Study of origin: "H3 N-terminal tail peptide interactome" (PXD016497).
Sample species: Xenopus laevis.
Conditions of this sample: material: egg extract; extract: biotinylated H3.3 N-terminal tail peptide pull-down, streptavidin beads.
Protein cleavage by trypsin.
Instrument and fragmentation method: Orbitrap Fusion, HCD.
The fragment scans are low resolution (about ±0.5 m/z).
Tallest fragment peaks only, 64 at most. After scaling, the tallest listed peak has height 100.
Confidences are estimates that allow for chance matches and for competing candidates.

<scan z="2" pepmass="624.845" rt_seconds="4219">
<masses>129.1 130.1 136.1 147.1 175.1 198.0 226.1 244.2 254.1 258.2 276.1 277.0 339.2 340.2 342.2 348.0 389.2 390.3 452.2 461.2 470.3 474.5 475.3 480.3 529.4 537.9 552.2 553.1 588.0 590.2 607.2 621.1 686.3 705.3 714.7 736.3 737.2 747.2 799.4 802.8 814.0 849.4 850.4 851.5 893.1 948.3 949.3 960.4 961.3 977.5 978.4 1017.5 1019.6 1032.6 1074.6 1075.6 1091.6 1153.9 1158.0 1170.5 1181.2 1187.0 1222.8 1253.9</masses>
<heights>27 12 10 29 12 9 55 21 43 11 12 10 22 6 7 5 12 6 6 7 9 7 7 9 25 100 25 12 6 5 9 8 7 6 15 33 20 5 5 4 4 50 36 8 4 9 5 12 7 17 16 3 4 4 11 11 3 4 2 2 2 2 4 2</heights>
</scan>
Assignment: SSPQLLAYLEK (99%)
Chemical formula: C57H93N13O18 | Bond coverage: 8 of 10 | Precursor neutral mass: 1247.675 Da
Matched peaks:
129.1  y1-18
136.1  Y immonium
147.1  y1
175.1  b2
244.2  a3
254.1  b3-18
258.2  y2-18
276.1  y2
389.2  y3
480.3  y8-18^2+
537.9  y9^2+
552.2  y4
553.1  y4 iso1
736.3  y6
737.2  y6 iso1
849.4  y7
960.4  y8-17
961.3  y8-17 iso1
977.5  y8
1074.6  y9